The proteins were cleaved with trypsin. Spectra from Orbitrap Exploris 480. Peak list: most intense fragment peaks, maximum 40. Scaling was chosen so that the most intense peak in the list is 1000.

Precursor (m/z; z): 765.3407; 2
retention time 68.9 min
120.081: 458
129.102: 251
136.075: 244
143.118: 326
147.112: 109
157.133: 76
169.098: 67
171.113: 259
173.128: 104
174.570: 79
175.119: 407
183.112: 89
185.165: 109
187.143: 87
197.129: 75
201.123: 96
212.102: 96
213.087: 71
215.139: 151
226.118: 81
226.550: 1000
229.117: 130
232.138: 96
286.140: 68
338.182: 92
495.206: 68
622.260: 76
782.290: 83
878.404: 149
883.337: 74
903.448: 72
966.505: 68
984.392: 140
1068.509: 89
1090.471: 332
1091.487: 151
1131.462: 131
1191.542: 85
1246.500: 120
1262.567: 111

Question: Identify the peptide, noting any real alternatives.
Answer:
  GILDFTTC(cam)TEC(cam)GR (confident, 99%)

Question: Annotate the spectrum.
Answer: 120.081 (Imm-F) | 143.118 (a(2)) | 171.113 (b(2)) | 175.119 (y(1)) | 232.138 (y(2)) | 622.260 (y(5)) | 782.290 (y(6)) | 883.337 (y(7)) | 984.392 (y(8)) | 1131.462 (y(9))

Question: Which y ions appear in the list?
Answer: y1, y2, y5, y6, y7, y8 and y9.

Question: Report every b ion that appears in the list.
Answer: b2.

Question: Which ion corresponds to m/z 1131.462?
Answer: Assignment for m/z 1131.462: y(9), i.e. the last 9 residues (FTTCTECGR), charge 1+.